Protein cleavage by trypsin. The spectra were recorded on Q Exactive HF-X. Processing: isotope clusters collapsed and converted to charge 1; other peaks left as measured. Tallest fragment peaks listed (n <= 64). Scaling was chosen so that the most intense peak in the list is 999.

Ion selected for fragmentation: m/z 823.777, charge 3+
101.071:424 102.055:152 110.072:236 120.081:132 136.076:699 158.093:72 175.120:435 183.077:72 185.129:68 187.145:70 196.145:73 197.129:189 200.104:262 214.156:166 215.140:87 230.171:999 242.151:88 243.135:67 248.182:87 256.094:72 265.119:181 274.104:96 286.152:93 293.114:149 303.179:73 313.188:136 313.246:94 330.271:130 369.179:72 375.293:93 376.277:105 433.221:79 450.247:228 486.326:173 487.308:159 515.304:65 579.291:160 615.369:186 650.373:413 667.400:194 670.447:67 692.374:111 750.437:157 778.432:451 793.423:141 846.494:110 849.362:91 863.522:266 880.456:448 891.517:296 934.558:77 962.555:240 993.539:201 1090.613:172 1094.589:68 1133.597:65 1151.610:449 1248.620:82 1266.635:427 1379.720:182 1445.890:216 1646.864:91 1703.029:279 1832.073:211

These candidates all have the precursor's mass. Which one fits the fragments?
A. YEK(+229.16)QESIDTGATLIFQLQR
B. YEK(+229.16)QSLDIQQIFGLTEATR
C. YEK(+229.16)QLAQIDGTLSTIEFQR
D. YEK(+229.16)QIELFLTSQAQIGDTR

YEK(+229.16)QLAQIDGTLSTIEFQR, choice C. b and y ions that find a matching peak: 5 for A, 4 for B, 18 for C and 5 for D.

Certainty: very high
Annotated peaks:
y1	175.120
y2	303.179
y3	450.247
y4	579.291
y5	692.374
y6	793.423
y7	880.456
y8	993.539
y9	1094.589
y10	1151.610
y11	1266.635
y12	1379.720
b2	293.114
b3	650.373
b4	778.432
b5	891.517
b6	962.555
b7	1090.613
y1-NH3	158.093
y2-NH3	286.152
y3-NH3	433.221
y10-H2O	1133.597
y11-H2O	1248.620
a2	265.119
a4	750.437
a5	863.522
a6	934.558
internal-LA	185.129
internal-TL-CO	187.145
internal-TL-H2O	197.129
internal-AQ	200.104
internal-QL-CO	214.156
internal-TL	215.140
internal-QL	242.151
internal-IE	243.135
internal-DGT-H2O	256.094
internal-DGT	274.104
internal-QLA	313.188
internal-K(+229.16)Q	486.326
internal-EK(+229.16)	487.308
internal-EK(+229.16)Q	615.369
internal-K(+229.16)QLA	670.447
Q immonium	101.071
E immonium	102.055
F immonium	120.081
Y immonium	136.076
intact tag	230.171